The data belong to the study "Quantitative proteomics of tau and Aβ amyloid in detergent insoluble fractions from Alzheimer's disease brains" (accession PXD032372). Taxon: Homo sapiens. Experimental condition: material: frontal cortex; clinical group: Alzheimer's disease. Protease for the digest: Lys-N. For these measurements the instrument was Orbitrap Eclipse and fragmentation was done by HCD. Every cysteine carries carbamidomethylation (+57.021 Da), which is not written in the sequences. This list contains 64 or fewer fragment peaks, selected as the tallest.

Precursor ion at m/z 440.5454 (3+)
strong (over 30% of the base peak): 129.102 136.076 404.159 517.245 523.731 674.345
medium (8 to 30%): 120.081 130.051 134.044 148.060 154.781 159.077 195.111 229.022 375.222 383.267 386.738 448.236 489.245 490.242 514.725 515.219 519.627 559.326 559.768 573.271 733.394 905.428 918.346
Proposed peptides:
- KCDLEDERVVG	99%
Modifications: only the fixed ones
Chemical formula: C53H90N16O21S
Calculated monoisotopic mass: 1318.6187 Da
Backbone bonds with an ion: 6 of 10
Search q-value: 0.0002
Observed mass: 1318.614 Da
Annotation:
b(3): 404.159
a(4): 489.245
b(8)-H2O^2: 514.725
b(8)-NH3^2: 515.219
b(4): 517.245
b(8)^2: 523.731
y(5): 559.326
b(9)^2: 573.271
y(6): 674.345